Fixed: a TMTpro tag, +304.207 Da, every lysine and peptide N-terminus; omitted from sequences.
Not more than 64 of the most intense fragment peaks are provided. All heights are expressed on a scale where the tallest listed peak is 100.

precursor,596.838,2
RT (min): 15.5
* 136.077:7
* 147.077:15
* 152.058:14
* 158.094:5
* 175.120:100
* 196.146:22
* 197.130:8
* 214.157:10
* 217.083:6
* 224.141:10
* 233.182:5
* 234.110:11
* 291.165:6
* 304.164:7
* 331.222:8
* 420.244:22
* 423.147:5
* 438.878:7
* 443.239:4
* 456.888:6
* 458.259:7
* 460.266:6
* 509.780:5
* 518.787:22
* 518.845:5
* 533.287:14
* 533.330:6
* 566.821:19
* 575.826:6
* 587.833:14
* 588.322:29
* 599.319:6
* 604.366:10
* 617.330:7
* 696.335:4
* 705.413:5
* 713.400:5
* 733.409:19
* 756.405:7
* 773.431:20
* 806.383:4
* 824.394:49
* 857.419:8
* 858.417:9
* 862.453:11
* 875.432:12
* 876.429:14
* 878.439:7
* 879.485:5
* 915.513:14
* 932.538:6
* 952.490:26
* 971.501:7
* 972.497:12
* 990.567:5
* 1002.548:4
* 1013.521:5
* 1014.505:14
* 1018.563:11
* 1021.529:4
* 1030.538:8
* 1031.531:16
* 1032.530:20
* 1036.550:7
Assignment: DLAEERR
P(correct): 75%
Competing matches: DIAEERR 20%
Fragment matches, taking the likeliest candidate:
| m/z | ion |
|---|---|
| 158.09 | y1-NH3 |
| 175.12 | y1 |
| 331.22 | y2 |
| 420.24 | b1 |
| 443.24 | y3-NH3 |
| 460.27 | y3 |
| 509.78 | b6++ |
| 533.33 | b2 |
| 587.83 | precursor-H2O++ |
| 588.32 | precursor-NH3++ |
| 604.37 | b3 |
| 705.41 | a4 |
| 733.41 | b4 |
| 756.41 | y6-NH3 |
| 773.43 | y6 |
| 862.45 | b5 |
| 990.57 | a6 |
| 1018.56 | b6 |

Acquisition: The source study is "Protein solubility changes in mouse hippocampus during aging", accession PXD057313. Species of origin: Mus musculus. Sample details: run type: fraction series; material: hippocampus; fraction: 14. The sample was digested using trypsin. Instrument and fragmentation method: Orbitrap Exploris 480, HCD.